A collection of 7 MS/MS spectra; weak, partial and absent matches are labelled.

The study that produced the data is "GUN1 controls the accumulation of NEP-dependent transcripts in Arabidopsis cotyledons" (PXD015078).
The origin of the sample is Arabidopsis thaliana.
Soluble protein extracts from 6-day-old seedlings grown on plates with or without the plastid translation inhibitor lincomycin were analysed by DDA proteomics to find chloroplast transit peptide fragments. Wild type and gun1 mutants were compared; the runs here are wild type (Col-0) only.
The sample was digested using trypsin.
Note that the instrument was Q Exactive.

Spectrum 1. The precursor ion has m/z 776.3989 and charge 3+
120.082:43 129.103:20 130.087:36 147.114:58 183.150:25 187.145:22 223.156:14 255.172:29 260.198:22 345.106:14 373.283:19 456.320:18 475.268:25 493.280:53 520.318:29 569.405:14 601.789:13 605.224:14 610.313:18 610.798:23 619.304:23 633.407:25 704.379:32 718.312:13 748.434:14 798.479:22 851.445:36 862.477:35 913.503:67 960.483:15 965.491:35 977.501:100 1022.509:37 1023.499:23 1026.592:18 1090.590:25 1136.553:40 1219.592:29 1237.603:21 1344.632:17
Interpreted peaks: y1 +K = 147.114, y2 +I = 260.198, y3 +L = 373.283, y3²⁺ = 187.145, y4 +M[Oxidation] = 520.318, y5 +I = 633.407, y6 +D = 748.434, y7 +N = 862.477, y8 +D = 977.501, y9 +L = 1090.590, b2 +[Formyl]-II = 255.172, b4 +TH = 493.280, b6 +PN = 704.379, b7 +F = 851.445, b8 +N = 965.491, b9 +G = 1022.509, b10 +N = 1136.553, b11 +T = 1237.603, b11²⁺ = 619.304, y1-H2O = 129.103, y1-NH3 = 130.087, y4-CH4SO = 456.320, y5-CH4SO = 569.405, y7-CH4SO = 798.479, y8-CH4SO = 913.503, y8-NH3 = 960.483, y9-CH4SO = 1026.592, b4-H2O = 475.268, b11-H2O = 1219.592, b11-NH3²⁺ = 610.798, internal DND = 345.106, imm F = 120.082
Putative peptide: [Formyl]-IITHPNFNGNTLDNDIM[Oxidation]LIK
Match confidence: 0.85
Alternative assignments: other 0.15

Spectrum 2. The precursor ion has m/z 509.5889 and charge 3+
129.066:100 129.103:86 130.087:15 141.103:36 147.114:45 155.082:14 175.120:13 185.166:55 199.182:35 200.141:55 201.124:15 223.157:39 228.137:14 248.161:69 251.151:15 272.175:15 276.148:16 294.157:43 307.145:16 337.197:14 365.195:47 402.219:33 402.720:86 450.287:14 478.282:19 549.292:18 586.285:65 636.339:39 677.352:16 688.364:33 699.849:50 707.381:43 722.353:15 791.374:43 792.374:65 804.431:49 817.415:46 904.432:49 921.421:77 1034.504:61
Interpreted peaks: y1 +K = 147.114, y2 +T = 248.161, y5 +S[Formyl]SV = 549.292, y6 +Q = 677.352, y7 +D = 792.374, y8 +E = 921.421, y9 +I = 1034.504, y10²⁺ +H = 586.285, y13²⁺ +AGV = 699.849, b2 +GA = 129.066, y1-H2O = 129.103, y1-NH3 = 130.087, internal AGV = 228.137, internal GVH = 294.157, internal AGVH = 365.195
Putative peptide: GAAGVHIEDQS[Formyl]SVTK
Match confidence: 0.45
Alternative assignments: GAAGVHIEDQSS[Formyl]VTK 0.45
The fragments leave the site open.

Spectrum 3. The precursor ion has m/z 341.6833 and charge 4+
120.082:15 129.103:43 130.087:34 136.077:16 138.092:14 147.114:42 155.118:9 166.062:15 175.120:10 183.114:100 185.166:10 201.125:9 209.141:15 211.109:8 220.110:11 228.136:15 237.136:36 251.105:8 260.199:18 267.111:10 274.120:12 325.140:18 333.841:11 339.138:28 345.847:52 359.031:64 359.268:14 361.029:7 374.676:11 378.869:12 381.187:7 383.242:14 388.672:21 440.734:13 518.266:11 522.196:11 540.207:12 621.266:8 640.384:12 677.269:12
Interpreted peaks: y1 +K = 147.114, y2 +L = 260.199, y3 +V = 359.268, y6 +SGH = 640.384, y9²⁺ +HEE = 518.266, y9³⁺ = 345.847, y10³⁺ +V = 378.869, y1-H2O = 129.103, y1-NH3 = 130.087, y8-H2O²⁺ = 440.734, b2-H2O = 211.109, a2 = 201.125
Putative peptide: EVVHEESGHVLK picked at isotope +1
Match confidence: 0.99
Alternative assignments: none

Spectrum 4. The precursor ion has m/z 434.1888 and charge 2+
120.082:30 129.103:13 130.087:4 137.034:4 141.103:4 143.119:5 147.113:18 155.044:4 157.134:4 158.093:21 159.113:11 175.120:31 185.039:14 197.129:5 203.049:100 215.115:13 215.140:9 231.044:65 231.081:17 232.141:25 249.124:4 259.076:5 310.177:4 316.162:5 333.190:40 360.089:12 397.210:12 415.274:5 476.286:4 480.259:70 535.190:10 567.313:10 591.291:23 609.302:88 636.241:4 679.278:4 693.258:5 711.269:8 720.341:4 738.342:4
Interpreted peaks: y1 +R = 175.120, y2 +G = 232.141, y3 +T = 333.190, y4 +F = 480.259, y5 +E = 609.302, y6 +E[Dehydrated] = 720.341, b2 +M[Oxidation]E[Dehydrated] = 259.076, b4 +EF = 535.190, b5 +T = 636.241, b6 +G = 693.258, y1-NH3 = 158.093, y2-NH3 = 215.115, y3-NH3 = 316.162, y5-H2O = 591.291, a2 = 231.081, internal FT = 249.124, imm F = 120.082
Putative peptide: M[Oxidation]E[Dehydrated]EFTGR
Match confidence: 0.90
Alternative assignments: none

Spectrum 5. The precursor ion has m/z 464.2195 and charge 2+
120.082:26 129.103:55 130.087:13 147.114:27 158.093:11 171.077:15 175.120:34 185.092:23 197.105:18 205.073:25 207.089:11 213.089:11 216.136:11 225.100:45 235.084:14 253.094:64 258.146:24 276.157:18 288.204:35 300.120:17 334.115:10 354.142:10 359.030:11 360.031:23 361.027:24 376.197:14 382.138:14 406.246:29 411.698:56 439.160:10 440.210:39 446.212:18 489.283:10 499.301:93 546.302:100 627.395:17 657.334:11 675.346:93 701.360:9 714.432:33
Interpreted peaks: y1 +R = 175.120, y3 +NS = 376.197, y4 +I = 489.283, y5 +G = 546.302, y6 +E = 675.346, b2 +[Formyl]-SH = 253.094, b3 +E = 382.138, b4 +G = 439.160, y1-NH3 = 158.093, y6-H2O = 657.334, b2-H2O = 235.084, a2 = 225.100, a3 = 354.142
Putative peptide: [Formyl]-SHEGINSR
Match confidence: 0.65
Alternative assignments: S[Formyl]HEGINSR 0.20
The fragments leave the site open.

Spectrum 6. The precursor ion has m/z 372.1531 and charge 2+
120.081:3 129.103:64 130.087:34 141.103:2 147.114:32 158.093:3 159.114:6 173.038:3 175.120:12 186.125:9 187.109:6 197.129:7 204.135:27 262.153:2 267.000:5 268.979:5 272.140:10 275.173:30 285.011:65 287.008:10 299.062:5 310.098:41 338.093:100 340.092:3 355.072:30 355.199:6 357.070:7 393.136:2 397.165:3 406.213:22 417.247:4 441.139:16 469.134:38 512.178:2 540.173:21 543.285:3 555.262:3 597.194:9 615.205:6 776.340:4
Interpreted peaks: y1 +K = 147.114, y2 +G = 204.135, y3 +A = 275.173, y4 +M = 406.213, y5²⁺ +H = 272.140, b3 +C[Pyro-carbamidomethyl]GH = 338.093, b4 +M = 469.134, b5 +A = 540.173, b6 +G = 597.194, y1-H2O = 129.103, y1-NH3 = 130.087, y2-H2O = 186.125, y2-NH3 = 187.109, a2 = 173.038, a3 = 310.098, a4 = 441.139, a5 = 512.178, internal GHMA = 397.165
Putative peptide: C[Pyro-carbamidomethyl]GHMAGK
Match confidence: 0.75
Alternative assignments: other 0.25

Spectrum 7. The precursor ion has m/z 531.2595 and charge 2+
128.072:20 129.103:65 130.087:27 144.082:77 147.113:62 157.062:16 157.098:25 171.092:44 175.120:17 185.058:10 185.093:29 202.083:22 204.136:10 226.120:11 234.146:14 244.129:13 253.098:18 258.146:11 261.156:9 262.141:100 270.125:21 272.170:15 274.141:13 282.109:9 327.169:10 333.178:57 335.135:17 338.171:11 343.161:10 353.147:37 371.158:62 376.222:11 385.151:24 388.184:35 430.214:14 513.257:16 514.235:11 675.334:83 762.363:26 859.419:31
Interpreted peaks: y1 +K = 147.113, y3 +TQ = 376.222, y6 +PSD = 675.334, y6²⁺ = 338.171, y7 +S = 762.363, y8 +P = 859.419, y8²⁺ = 430.214, b2 +SN = 202.083, y1-H2O = 129.103, y1-NH3 = 130.087, y2-NH3 = 258.146, b2-NH3 = 185.058, b3-NH3 = 282.109
Putative peptide: SNPSPSDTQK picked at isotope +1
Match confidence: 0.90
Alternative assignments: none